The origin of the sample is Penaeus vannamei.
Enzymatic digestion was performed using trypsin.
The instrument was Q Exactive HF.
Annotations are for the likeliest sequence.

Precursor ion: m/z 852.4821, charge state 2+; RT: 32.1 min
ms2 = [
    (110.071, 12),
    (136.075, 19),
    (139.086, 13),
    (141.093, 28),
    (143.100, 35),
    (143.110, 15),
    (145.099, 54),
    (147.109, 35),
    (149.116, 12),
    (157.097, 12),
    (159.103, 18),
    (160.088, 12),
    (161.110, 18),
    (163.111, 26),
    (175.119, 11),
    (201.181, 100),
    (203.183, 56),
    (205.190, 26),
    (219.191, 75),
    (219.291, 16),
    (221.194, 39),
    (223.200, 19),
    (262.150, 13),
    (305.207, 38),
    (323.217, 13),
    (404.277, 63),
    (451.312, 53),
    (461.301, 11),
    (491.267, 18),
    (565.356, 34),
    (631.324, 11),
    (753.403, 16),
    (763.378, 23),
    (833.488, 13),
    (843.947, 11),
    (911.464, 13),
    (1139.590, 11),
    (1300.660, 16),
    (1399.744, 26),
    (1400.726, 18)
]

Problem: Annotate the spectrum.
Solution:
451.312: y1
565.356: y2
1300.660: y9
404.277: b1
461.301: b2
911.464: b6
1139.590: b8
843.947: precursor-NH3++
136.075: imm(Y)
305.207: tag ion

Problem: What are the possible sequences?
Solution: (itraq8)-VGTYGELDNK(itraq8)
Reliability: 90%
Next best: none close

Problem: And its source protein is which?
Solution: Dihydropyrimidine dehydrogenase [NADP(+)] (C7M84_010710, A0A3R7MVW4), residues 943 to 952.